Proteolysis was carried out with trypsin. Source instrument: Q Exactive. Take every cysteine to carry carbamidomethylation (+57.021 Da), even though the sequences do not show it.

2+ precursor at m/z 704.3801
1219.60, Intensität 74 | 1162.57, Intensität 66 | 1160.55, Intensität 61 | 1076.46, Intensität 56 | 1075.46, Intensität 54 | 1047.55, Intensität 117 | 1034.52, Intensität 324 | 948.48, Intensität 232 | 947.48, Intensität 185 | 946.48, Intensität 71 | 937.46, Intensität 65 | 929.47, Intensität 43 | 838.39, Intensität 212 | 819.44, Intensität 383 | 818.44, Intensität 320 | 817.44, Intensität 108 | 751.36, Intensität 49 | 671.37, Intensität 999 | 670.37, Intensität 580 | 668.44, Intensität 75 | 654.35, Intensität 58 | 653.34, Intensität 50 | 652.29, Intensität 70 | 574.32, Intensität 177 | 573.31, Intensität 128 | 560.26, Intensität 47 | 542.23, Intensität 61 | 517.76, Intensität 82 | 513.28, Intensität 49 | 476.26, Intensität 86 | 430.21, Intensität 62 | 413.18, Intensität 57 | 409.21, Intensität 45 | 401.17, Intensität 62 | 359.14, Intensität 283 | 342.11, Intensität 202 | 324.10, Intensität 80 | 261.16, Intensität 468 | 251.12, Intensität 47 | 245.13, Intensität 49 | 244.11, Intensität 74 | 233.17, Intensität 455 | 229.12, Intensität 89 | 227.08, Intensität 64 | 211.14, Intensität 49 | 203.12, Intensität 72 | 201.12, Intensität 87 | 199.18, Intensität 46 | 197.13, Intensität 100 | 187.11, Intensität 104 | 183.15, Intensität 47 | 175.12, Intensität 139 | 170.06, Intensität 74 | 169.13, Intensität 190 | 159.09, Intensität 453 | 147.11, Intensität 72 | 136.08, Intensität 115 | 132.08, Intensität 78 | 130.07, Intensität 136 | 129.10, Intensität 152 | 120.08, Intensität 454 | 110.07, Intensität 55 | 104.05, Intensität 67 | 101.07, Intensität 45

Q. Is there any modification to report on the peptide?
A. No, nothing to report.

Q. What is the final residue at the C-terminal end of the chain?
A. K (lysine).

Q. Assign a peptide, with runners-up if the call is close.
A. LFLPVSVQDFDK 0.99

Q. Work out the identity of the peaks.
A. 147.11 y1, 409.21 y3, 652.29 y5, 751.36 y6, 838.39 y7, 937.46 y8, 1034.52 y9, 517.76 y9^2, 261.16 b2, 129.10 y1-18, 233.17 a2, 101.07 imm. Q, 120.08 imm. F

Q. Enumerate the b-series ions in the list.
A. b2.

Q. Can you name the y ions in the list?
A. y1, y3, y5, y6, y7, y8 and y9.

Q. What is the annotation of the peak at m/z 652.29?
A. That peak, m/z 652.29, is y5: the last 5 residues (QDFDK), charge 1+.

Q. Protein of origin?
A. DNA ligase (lig3, A0A8C4HKV2), residues 961 to 972.